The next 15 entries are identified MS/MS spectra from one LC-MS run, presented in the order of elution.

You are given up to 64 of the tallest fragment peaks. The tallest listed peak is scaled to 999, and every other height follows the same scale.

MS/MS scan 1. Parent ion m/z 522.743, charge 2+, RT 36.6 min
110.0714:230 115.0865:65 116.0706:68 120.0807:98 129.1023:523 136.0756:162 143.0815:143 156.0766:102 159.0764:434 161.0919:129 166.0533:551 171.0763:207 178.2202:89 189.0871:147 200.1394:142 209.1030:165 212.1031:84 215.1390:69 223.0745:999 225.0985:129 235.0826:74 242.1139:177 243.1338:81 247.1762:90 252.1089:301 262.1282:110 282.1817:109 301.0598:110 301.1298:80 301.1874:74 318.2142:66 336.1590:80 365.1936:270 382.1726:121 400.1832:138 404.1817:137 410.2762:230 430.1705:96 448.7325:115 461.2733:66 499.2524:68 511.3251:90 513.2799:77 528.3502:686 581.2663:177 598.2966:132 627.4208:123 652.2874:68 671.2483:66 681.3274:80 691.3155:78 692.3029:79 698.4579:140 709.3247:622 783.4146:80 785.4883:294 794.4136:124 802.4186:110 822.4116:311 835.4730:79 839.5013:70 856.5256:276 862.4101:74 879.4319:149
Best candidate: NHITDQIGM(+15.99) (confidence 99%)
Modifications: oxidation on M9; Share of listed intensity explained: 42%; Protein: Aspartate aminotransferase, cytoplasmic (GOT1, P17174); Measured neutral mass: 1043.471 Da; Order taken from the database: N1-H2, T4-D5
Peak assignments:
m/z 223.0745: y2
m/z 709.3247: b6
m/z 166.0533: y1
m/z 159.0764: y2-CH4SO
m/z 822.4116: b7
m/z 252.1089: b2
m/z 365.1936: b3
m/z 110.0714: Imm-H
m/z 581.2663: b5
m/z 879.4319: b8
m/z 794.4136: a7
m/z 681.3274: a6
m/z 336.1590: y3
m/z 692.3029: b6-NH3
m/z 691.3155: b6-H2O
m/z 862.4101: b8-NH3
m/z 235.0826: b2-NH3

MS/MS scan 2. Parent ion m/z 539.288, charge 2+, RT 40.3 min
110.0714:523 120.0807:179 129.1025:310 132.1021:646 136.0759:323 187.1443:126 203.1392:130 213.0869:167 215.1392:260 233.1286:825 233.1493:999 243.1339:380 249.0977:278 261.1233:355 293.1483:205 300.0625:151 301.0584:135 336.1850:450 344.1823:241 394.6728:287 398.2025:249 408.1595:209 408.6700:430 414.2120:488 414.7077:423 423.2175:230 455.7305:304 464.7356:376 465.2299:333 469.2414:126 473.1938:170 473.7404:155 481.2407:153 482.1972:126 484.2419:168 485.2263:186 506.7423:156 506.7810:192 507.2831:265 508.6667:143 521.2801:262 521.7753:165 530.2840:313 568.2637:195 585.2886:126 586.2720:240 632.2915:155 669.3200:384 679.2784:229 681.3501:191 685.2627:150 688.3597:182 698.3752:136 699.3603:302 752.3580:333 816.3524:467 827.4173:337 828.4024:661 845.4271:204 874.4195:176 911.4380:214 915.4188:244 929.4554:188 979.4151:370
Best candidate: QHVHTLETL (confidence 90%)
Modifications: none; Share of listed intensity explained: 47%; Protein: Zinc finger protein 319 (ZNF319, Q9P2F9); Measured neutral mass: 1076.561 Da; Order taken from the database: Q1-E7
Peak assignments:
m/z 233.1493: y2
m/z 828.4024: b7-NH3
m/z 132.1021: y1
m/z 110.0714: Imm-H
m/z 414.2120: b7-H2O++
m/z 414.7077: b7-NH3++
m/z 243.1339: LE internal
m/z 464.7356: b8-H2O++
m/z 827.4173: b7-H2O
m/z 465.2299: b8-NH3++
m/z 530.2840: precursor-H2O++
m/z 699.3603: b6-NH3
m/z 249.0977: b2-NH3
m/z 215.1392: y2-H2O
m/z 344.1823: y3-H2O
m/z 586.2720: b5-NH3
m/z 423.2175: b7++
m/z 293.1483: b5-H2O++
m/z 845.4271: b7
m/z 929.4554: b8-NH3
m/z 485.2263: b4-NH3
m/z 484.2419: b4-H2O
m/z 473.7404: b8++
m/z 481.2407: HTLE internal
m/z 698.3752: b6-H2O
m/z 585.2886: b5-H2O
Looks chimeric with: PYM(+15.99)AEAHEL (2+, m/z 538.74): b2 261.1233, y3 398.2025, b3 408.1595, y4 469.2414, y6 669.3200, b6 679.2784, y7 816.3524, y8 979.4151

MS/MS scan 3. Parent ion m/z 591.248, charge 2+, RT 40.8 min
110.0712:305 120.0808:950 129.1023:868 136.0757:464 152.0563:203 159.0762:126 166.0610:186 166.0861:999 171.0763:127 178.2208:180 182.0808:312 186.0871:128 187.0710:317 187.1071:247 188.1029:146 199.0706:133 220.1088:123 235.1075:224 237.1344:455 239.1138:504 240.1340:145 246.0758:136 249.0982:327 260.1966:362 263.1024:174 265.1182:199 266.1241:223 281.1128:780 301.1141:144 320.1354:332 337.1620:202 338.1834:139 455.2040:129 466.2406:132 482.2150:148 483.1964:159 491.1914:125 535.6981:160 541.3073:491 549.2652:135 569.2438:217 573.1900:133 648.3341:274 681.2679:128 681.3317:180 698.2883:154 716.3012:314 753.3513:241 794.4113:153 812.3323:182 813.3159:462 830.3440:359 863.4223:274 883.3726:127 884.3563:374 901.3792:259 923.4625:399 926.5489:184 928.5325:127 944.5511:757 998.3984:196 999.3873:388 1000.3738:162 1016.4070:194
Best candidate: QHAYSENADF (confidence 99%)
Modifications: none; Share of listed intensity explained: 52%; Protein: Thyroxine-binding globulin (SERPINA7, P05543); Measured neutral mass: 1180.481 Da; Order taken from the database: Q1-H2, Y4-E6
Peak assignments:
m/z 166.0861: y1
m/z 120.0808: Imm-F
m/z 281.1128: y2
m/z 136.0757: Imm-Y
m/z 813.3159: b7-NH3
m/z 999.3873: b9-NH3
m/z 884.3563: b8-NH3
m/z 830.3440: b7
m/z 320.1354: b3-NH3
m/z 249.0982: b2-NH3
m/z 187.0710: AD internal
m/z 716.3012: b6
m/z 110.0712: Imm-H
m/z 901.3792: b8
m/z 235.1075: AY internal
m/z 266.1241: b2
m/z 569.2438: b5-H2O
m/z 337.1620: b3
m/z 998.3984: b9-H2O
m/z 1016.4070: b9
m/z 812.3323: b7-H2O
m/z 263.1024: y2-H2O
m/z 483.1964: b4-NH3
m/z 698.2883: b6-H2O
m/z 482.2150: b4-H2O
m/z 301.1141: NAD internal
m/z 186.0871: NA internal
m/z 883.3726: b8-H2O
m/z 159.0762: AD-CO internal

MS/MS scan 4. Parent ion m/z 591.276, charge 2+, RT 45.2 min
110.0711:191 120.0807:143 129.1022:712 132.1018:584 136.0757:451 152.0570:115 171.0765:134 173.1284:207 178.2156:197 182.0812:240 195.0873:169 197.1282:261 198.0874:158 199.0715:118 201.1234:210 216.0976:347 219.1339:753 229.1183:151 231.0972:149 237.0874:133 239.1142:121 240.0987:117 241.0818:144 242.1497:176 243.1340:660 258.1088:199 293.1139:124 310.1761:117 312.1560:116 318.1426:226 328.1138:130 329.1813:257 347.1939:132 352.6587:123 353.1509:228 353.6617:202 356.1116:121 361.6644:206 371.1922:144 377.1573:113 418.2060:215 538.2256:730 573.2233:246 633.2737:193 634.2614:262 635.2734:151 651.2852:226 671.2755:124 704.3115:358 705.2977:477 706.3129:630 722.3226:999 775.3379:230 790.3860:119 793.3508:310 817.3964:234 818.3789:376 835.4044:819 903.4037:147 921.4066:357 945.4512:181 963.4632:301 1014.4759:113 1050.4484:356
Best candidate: GHLDDPASQEI (confidence 99%)
Modifications: none; Share of listed intensity explained: 30%; Protein: Aconitate hydratase, mitochondrial (ACO2, Q99798); Measured neutral mass: 1180.537 Da; Order taken from the database: G1-H2, L3-D5
Peak assignments:
m/z 538.2256: b5
m/z 243.1340: y2-H2O
m/z 706.3129: b7
m/z 132.1018: y1
m/z 921.4066: b9
m/z 1050.4484: b10
m/z 793.3508: b8
m/z 775.3379: b8-H2O
m/z 318.1426: b6++
m/z 353.6617: b7++
m/z 110.0711: Imm-H
m/z 195.0873: b2
m/z 635.2734: b6
m/z 903.4037: b9-H2O
m/z 371.1922: y3-H2O
m/z 328.1138: DDP internal

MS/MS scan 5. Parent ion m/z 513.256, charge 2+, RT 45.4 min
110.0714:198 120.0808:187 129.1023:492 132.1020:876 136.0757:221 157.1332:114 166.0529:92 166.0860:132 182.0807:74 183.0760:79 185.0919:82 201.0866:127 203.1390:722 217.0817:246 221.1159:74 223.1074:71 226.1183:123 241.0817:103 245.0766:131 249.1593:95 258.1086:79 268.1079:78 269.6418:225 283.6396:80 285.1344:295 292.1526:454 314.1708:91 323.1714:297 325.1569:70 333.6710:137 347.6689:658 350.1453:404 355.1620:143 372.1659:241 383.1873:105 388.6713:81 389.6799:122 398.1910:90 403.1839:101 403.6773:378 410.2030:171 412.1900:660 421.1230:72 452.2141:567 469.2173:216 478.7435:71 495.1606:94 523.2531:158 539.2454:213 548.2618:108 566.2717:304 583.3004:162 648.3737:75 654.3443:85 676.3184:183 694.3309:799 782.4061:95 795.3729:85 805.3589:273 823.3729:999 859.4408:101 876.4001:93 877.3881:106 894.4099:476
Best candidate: FHSPPQEAL (confidence 99%)
Modifications: none; Share of listed intensity explained: 69%; Protein: E3 ISG15--protein ligase HERC5 (HERC5, Q9UII4); Measured neutral mass: 1024.497 Da; Order taken from the database: F1-H2
Peak assignments:
m/z 823.3729: b7
m/z 132.1020: y1
m/z 694.3309: b6
m/z 203.1390: y2
m/z 412.1900: b7++
m/z 347.6689: b6++
m/z 452.2141: PPQE internal
m/z 894.4099: b8
m/z 403.6773: b7-NH3++
m/z 566.2717: b5
m/z 323.1714: PPQ internal
m/z 285.1344: b2
m/z 805.3589: b7-H2O
m/z 372.1659: b3
m/z 469.2173: b4
m/z 110.0714: Imm-H
m/z 120.0808: Imm-F
m/z 676.3184: b6-H2O
m/z 410.2030: SPPQ internal
m/z 523.2531: PPQEA internal
m/z 355.1620: PQE internal
m/z 201.0866: EA internal
m/z 226.1183: PQ internal
m/z 548.2618: b5-H2O
m/z 877.3881: b8-NH3
m/z 403.1839: b7-H2O++
m/z 876.4001: b8-H2O
m/z 314.1708: y3-H2O
m/z 795.3729: a7
m/z 654.3443: y6
m/z 185.0919: SP internal
m/z 283.6396: b5++
m/z 183.0760: EA-H2O internal
m/z 258.1086: QE internal

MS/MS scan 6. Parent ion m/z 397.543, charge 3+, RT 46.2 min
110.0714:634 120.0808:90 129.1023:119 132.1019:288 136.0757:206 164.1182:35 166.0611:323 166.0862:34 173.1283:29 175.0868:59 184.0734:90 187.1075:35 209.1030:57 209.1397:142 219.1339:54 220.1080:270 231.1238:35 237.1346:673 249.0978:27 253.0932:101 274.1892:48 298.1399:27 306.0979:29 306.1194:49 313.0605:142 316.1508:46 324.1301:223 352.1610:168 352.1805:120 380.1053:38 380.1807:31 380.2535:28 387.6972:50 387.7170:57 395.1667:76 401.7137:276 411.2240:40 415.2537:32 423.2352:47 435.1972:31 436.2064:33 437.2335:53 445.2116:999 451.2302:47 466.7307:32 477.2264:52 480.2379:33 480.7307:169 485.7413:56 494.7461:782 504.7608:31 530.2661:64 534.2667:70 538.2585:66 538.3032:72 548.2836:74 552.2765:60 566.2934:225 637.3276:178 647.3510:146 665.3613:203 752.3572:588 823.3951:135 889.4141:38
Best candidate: VHDVTLHADAI (confidence 99%)
Modifications: none; Share of listed intensity explained: 47%; Protein: Elongation factor 2 (EEF2, P13639); Measured neutral mass: 1189.607 Da; Order taken from the database: V1-H2
Peak assignments:
m/z 494.7461: b9++
m/z 237.1346: b2
m/z 110.0714: Imm-H
m/z 132.1019: y1
m/z 401.7137: b7++
m/z 324.1301: HAD internal
m/z 665.3613: b6
m/z 352.1610: b3
m/z 647.3510: b6-H2O
m/z 209.1397: a2
m/z 253.0932: HD internal
m/z 395.1667: HADA internal
m/z 534.2667: b5-H2O
m/z 530.2661: b10++
m/z 552.2765: b5
m/z 209.1030: HA internal
m/z 485.7413: b9-H2O++
m/z 437.2335: b8++
m/z 423.2352: a4
m/z 451.2302: b4
m/z 316.1508: DVT internal
m/z 298.1399: DVT-H2O internal

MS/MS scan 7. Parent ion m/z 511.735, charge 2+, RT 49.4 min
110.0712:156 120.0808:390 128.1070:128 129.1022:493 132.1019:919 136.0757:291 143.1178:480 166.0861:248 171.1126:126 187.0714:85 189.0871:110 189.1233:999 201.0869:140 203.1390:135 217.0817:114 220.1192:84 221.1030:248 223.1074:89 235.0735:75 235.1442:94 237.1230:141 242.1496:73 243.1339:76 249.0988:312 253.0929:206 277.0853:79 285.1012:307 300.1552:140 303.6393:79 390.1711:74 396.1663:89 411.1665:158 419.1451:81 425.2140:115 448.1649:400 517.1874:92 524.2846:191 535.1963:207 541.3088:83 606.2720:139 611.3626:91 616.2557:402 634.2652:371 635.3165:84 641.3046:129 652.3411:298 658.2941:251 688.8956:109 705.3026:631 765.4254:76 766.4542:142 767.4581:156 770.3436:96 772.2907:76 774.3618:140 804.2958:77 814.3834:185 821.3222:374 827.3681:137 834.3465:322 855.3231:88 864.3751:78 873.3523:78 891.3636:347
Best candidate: M(+15.99)HYSVAEGL (confidence 99%)
Modifications: oxidation on M1; Share of listed intensity explained: 51%; Protein: B-cell lymphoma 6 protein (BCL6, P41182); Measured neutral mass: 1021.455 Da; Order taken from the database: M1-H2
Peak assignments:
m/z 189.1233: y2
m/z 132.1019: y1
m/z 705.3026: b6
m/z 616.2557: b5-H2O
m/z 448.1649: b3
m/z 634.2652: b5
m/z 891.3636: b8
m/z 834.3465: b7
m/z 285.1012: b2
m/z 136.0757: Imm-Y
m/z 221.1030: b2-CH4SO
m/z 535.1963: b4
m/z 110.0712: Imm-H
m/z 201.0869: AE internal
m/z 300.1552: y3-H2O
m/z 606.2720: a5
m/z 827.3681: b8-CH4SO
m/z 641.3046: b6-CH4SO
m/z 171.1126: y2-H2O
m/z 770.3436: b7-CH4SO
m/z 517.1874: b4-H2O
m/z 187.0714: EG internal
m/z 873.3523: b8-H2O

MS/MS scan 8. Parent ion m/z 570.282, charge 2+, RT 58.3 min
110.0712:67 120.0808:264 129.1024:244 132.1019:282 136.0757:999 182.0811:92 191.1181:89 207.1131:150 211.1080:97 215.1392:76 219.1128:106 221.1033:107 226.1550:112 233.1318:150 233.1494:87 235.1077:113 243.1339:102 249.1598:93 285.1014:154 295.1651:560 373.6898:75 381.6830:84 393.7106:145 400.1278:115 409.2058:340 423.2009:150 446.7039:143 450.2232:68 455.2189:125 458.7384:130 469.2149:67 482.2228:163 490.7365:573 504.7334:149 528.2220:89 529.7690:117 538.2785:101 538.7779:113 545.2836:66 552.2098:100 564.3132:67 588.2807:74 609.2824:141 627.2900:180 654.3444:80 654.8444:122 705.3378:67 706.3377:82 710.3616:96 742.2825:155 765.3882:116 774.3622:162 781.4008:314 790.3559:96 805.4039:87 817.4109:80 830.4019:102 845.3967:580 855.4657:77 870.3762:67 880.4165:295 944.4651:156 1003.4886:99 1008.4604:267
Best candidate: M(+15.99)HDKVFAYI (confidence 99%)
Modifications: oxidation on M1; Share of listed intensity explained: 54%; Protein: Low density lipoprotein receptor adapter protein 1 (LDLRAP1, Q5SW96); Measured neutral mass: 1138.549 Da; Order taken from the database: M1-H2
Peak assignments:
m/z 136.0757: Imm-Y
m/z 845.3967: b7
m/z 295.1651: y2
m/z 781.4008: b7-CH4SO
m/z 132.1019: y1
m/z 1008.4604: b8
m/z 120.0808: Imm-F
m/z 627.2900: b5
m/z 774.3622: b6
m/z 944.4651: b8-CH4SO
m/z 285.1014: b2
m/z 423.2009: b7++
m/z 207.1131: AY-CO internal
m/z 504.7334: b8++
m/z 609.2824: b5-H2O
m/z 400.1278: b3
m/z 235.1077: AY internal
m/z 538.7779: precursor-CH4SO++ isotope
m/z 221.1033: b2-CH4SO
m/z 219.1128: FA internal
m/z 538.2785: precursor-CH4SO++
m/z 710.3616: b6-CH4SO
m/z 528.2220: b4
m/z 191.1181: FA-CO internal
m/z 855.4657: y7
m/z 110.0712: Imm-H

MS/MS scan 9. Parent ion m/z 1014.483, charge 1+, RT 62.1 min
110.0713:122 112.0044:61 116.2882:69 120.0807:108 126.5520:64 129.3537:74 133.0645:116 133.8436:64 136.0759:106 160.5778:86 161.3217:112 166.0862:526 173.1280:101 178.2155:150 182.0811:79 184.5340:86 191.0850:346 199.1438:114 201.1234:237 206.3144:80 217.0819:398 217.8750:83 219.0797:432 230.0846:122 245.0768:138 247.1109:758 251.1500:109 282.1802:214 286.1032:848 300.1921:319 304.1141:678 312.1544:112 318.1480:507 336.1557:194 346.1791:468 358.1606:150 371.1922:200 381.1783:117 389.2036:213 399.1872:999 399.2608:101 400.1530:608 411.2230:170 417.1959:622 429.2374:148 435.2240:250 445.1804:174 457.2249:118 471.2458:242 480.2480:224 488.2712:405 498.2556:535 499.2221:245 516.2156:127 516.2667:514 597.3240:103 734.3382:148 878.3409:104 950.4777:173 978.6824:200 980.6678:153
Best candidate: SESLVVM(+15.99)AY (confidence 99%)
Modifications: oxidation on M7; Share of listed intensity explained: 52%; Protein: Metaxin-3 (MTX3, Q5HYI7); Measured neutral mass: 1013.476 Da; Order taken from the database: S1-E2, M7-A8
Peak assignments:
m/z 399.1872: b4-H2O
m/z 304.1141: b3
m/z 417.1959: b4
m/z 400.1530: y3
m/z 498.2556: b5-H2O
m/z 516.2667: b5
m/z 318.1480: VM(+15.99)A internal
m/z 346.1791: VVM(+15.99) internal
m/z 488.2712: a5
m/z 217.0819: b2
m/z 300.1921: SLV internal
m/z 435.2240: y4-CH4SO
m/z 499.2221: y4
m/z 282.1802: SLV-H2O internal
m/z 389.2036: a4
m/z 336.1557: y3-CH4SO
m/z 950.4777: precursor-CH4SO
m/z 429.2374: ESLV internal
m/z 136.0759: Imm-Y
m/z 597.3240: b6-H2O
m/z 399.2608: SLVV internal
m/z 182.0811: y1

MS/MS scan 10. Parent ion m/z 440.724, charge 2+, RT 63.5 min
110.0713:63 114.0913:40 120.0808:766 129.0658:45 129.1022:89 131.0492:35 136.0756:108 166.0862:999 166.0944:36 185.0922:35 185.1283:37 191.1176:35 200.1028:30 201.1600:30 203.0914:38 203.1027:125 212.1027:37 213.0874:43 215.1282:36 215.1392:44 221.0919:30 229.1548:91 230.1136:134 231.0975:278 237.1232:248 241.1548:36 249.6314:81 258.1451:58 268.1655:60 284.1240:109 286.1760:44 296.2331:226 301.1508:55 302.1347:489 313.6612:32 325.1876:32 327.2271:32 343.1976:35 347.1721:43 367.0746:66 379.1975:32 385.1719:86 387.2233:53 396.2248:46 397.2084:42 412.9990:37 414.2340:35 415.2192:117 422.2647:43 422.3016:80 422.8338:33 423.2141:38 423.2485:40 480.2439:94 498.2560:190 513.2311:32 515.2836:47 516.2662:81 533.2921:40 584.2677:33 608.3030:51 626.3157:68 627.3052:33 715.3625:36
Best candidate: TEALTQAF (confidence 99%)
Modifications: none; Share of listed intensity explained: 68%; Protein: RuvB-like 2 (RUVBL2, Q9Y230); Measured neutral mass: 879.433 Da; Order taken from the database: T1-E2
Peak assignments:
m/z 166.0862: y1
m/z 120.0808: Imm-F
m/z 302.1347: b3
m/z 231.0975: b2
m/z 237.1232: y2
m/z 498.2560: b5-H2O
m/z 230.1136: TQ internal
m/z 203.1027: a2
m/z 415.2192: b4
m/z 284.1240: b3-H2O
m/z 516.2662: b5
m/z 626.3157: b6-H2O
m/z 268.1655: ALT-H2O internal
m/z 301.1508: TQA internal
m/z 387.2233: a4
m/z 286.1760: ALT internal
m/z 215.1392: LT internal
m/z 347.1721: y3-H2O
m/z 213.0874: b2-H2O
m/z 397.2084: b4-H2O
m/z 185.1283: AL internal
m/z 212.1027: TQ-H2O internal
m/z 715.3625: b7
m/z 343.1976: LTQ internal
m/z 414.2340: ALTQ internal
m/z 325.1876: LTQ-H2O internal
m/z 200.1028: QA internal

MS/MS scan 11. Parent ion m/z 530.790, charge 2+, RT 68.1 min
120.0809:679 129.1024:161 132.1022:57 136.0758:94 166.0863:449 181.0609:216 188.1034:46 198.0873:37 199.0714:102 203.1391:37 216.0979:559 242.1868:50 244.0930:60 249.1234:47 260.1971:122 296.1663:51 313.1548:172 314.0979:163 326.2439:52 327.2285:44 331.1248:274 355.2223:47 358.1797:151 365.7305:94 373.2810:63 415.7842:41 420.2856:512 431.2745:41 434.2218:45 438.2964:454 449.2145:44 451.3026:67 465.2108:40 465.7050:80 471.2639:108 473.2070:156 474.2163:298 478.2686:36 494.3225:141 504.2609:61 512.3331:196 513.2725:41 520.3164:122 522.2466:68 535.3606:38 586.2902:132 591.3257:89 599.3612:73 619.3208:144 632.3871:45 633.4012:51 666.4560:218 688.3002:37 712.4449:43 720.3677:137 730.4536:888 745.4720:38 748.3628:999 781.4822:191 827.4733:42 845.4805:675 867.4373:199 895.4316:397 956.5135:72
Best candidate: SQDPLM(+15.99)IKI (confidence 99%)
Modifications: oxidation on M6; Share of listed intensity explained: 40%; Protein: Vitamin K-dependent protein Z (PROZ, P22891); Measured neutral mass: 1059.565 Da; Order taken from the database: S1-Q2
Peak assignments:
m/z 730.4536: y6
m/z 845.4805: y7
m/z 216.0979: b2
m/z 331.1248: b3
m/z 666.4560: y6-CH4SO
m/z 781.4822: y7-CH4SO
m/z 314.0979: b3-NH3
m/z 473.2070: DPLM(+15.99) internal
m/z 358.1797: PLM(+15.99) internal
m/z 520.3164: y4
m/z 260.1971: y2
m/z 471.2639: PLM(+15.99)I internal
m/z 199.0714: b2-NH3
m/z 365.7305: y6++
m/z 599.3612: PLM(+15.99)IK internal
m/z 956.5135: y8-NH3
m/z 373.2810: y3
m/z 132.1022: y1
m/z 633.4012: y5
m/z 242.1868: y2-H2O
m/z 188.1034: a2
m/z 827.4733: y7-H2O
m/z 688.3002: b6
m/z 198.0873: b2-H2O
m/z 478.2686: y8-H2O++
Looks chimeric with: YERAVEFF (2+, m/z 530.76): y1 166.0863, y2 313.1548, b3 449.2145, b5 619.3208, b6 748.3628, b7 895.4316

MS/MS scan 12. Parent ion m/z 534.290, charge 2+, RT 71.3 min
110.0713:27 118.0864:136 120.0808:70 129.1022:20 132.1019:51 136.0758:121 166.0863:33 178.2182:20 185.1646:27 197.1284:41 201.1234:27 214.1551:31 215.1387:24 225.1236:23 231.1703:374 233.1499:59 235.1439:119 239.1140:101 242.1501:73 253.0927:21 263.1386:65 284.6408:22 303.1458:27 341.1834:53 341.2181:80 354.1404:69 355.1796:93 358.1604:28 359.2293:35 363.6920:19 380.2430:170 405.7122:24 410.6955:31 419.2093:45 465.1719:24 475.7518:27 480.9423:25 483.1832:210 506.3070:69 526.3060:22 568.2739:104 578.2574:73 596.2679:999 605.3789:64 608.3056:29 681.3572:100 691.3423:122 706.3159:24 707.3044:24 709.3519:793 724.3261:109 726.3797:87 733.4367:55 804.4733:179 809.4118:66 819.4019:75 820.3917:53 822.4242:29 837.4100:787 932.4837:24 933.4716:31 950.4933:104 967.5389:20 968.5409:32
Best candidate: THDELIQLV (confidence 99%)
Modifications: none; Share of listed intensity explained: 73%; Protein: Rab11 family-interacting protein 1 (RAB11FIP1, Q6WKZ4); Measured neutral mass: 1066.565 Da; Order taken from the database: T1-H2
Peak assignments:
m/z 596.2679: b5
m/z 709.3519: b6
m/z 837.4100: b7
m/z 231.1703: y2
m/z 483.1832: b4
m/z 118.0864: y1
m/z 691.3423: b6-H2O
m/z 568.2739: a5
m/z 950.4933: b8
m/z 239.1140: b2
m/z 681.3572: a6
m/z 355.1796: b6++
m/z 341.2181: y3-H2O
m/z 819.4019: b7-H2O
m/z 578.2574: b5-H2O
m/z 242.1501: IQ internal
m/z 354.1404: b3
m/z 809.4118: a7
m/z 820.3917: b7-NH3
m/z 419.2093: b7++
m/z 359.2293: y3
m/z 410.6955: b7-NH3++
m/z 214.1551: IQ-CO internal
m/z 933.4716: b8-NH3
m/z 358.1604: DEL internal
m/z 110.0713: Imm-H
m/z 475.7518: b8++
m/z 932.4837: b8-H2O
m/z 465.1719: b4-H2O
m/z 253.0927: HD internal
Looks chimeric with: VYAQVARLF (2+, m/z 533.81): y1 166.0863, b2 263.1386, y4 506.3070, y5 605.3789, y6 733.4367, y7 804.4733, y8 967.5389

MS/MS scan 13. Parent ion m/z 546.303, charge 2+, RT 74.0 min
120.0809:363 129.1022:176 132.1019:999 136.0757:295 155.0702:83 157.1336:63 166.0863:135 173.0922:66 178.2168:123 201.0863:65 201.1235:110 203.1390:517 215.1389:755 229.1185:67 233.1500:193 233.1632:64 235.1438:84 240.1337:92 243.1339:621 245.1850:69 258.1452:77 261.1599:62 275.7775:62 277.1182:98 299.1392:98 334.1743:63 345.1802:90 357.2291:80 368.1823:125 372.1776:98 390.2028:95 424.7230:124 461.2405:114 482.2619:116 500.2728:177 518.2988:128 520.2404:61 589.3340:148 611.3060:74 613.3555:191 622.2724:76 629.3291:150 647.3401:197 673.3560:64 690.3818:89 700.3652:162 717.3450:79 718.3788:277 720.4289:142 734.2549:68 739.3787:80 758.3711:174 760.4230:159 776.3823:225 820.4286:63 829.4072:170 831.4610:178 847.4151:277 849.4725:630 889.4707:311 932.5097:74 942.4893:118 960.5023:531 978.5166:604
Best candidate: IEEKLFEAL (confidence 99%)
Modifications: none; Share of listed intensity explained: 62%; Protein: tRNA pseudouridine(38/39) synthase (PUS3, Q9BZE2); Measured neutral mass: 1090.591 Da; Order taken from the database: none
Peak assignments:
m/z 132.1019: y1
m/z 215.1389: a2
m/z 849.4725: y7
m/z 243.1339: b2
m/z 978.5166: y8
m/z 960.5023: b8
m/z 203.1390: y2
m/z 120.0809: Imm-F
m/z 889.4707: b7
m/z 613.3555: b5
m/z 831.4610: y7-H2O
m/z 500.2728: b4
m/z 760.4230: b6
m/z 720.4289: y6
m/z 518.2988: EKLF internal
m/z 942.4893: b8-H2O
m/z 482.2619: b4-H2O
m/z 461.2405: y4-H2O
m/z 277.1182: FE internal
m/z 372.1776: b3
m/z 390.2028: LFE internal
m/z 240.1337: EK-H2O internal
m/z 258.1452: EK internal
m/z 932.5097: a8
m/z 173.0922: EA-CO internal
m/z 201.0863: EA internal
m/z 233.1632: LF-CO internal
m/z 261.1599: LF internal

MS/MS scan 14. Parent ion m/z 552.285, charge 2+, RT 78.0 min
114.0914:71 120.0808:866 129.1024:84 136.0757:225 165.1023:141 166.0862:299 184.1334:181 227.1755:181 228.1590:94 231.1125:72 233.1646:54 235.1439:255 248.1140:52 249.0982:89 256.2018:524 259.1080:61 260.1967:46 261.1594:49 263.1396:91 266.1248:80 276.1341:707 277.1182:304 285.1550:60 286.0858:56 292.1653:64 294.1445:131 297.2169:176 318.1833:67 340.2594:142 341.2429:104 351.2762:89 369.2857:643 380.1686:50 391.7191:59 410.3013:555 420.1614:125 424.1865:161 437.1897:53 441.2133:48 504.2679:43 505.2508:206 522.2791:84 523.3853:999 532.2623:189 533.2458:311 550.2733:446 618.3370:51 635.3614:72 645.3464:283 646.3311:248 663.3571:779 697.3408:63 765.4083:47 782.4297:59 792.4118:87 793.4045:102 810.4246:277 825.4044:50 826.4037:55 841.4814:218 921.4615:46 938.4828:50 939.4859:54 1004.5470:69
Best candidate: QHNGIIFQF (confidence 99%)
Modifications: none; Share of listed intensity explained: 53%; Protein: eIF-2-alpha kinase GCN2 (EIF2AK4, Q9P2K8); Measured neutral mass: 1102.555 Da; Order taken from the database: Q1-H2
Peak assignments:
m/z 120.0808: Imm-F
m/z 663.3571: b6
m/z 276.1341: y2-H2O
m/z 550.2733: b5
m/z 533.2458: b5-NH3
m/z 277.1182: y2-NH3
m/z 166.0862: y1
m/z 645.3464: b6-H2O
m/z 810.4246: b7
m/z 646.3311: b6-NH3
m/z 532.2623: b5-H2O
m/z 227.1755: II internal
m/z 424.1865: y3-NH3
m/z 294.1445: y2
m/z 420.1614: b4-NH3
m/z 793.4045: b7-NH3
m/z 249.0982: b2-NH3
m/z 792.4118: b7-H2O
m/z 522.2791: a5
m/z 266.1248: b2
m/z 635.3614: a6
m/z 285.1550: NGI internal
m/z 782.4297: a7
m/z 939.4859: b8 isotope
m/z 233.1646: IF-CO internal
m/z 437.1897: b4
m/z 248.1140: b2-H2O
m/z 938.4828: b8
m/z 380.1686: b3
m/z 261.1594: IF internal
m/z 441.2133: y3
m/z 921.4615: b8-NH3

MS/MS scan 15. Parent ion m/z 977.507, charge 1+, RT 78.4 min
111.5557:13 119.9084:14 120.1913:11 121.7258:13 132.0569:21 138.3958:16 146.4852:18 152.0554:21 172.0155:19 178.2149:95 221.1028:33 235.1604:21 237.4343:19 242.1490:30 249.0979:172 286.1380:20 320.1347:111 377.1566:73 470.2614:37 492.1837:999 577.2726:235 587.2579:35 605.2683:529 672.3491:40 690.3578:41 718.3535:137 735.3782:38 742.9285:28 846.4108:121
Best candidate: (-17.03)-QHAGDLLQL (confidence 99%)
Modifications: cyclisation to pyroglutamate on the N-terminus; Share of listed intensity explained: 87%; Protein: Protein NYNRIN (NYNRIN, Q9P2P1); Measured neutral mass: 976.500 Da; Order taken from the database: Q1-H2
Peak assignments:
m/z 492.1837: b5
m/z 605.2683: b6
m/z 577.2726: a6
m/z 249.0979: b2
m/z 718.3535: b7
m/z 846.4108: b8
m/z 320.1347: b3
m/z 377.1566: b4
m/z 690.3578: a7
m/z 470.2614: DLLQ internal
m/z 587.2579: b6-H2O
m/z 221.1028: a2
m/z 242.1490: y2-H2O
m/z 286.1380: GDL internal

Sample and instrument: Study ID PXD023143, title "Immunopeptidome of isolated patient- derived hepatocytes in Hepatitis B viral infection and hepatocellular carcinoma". This sample is of Homo sapiens origin. Sample conditions: extract: HLA-I bound peptides (immunoprecipitation). No protease step here; the peptides were measured undigested. Instrument used: Orbitrap Fusion Lumos. Fragmentation used: HCD.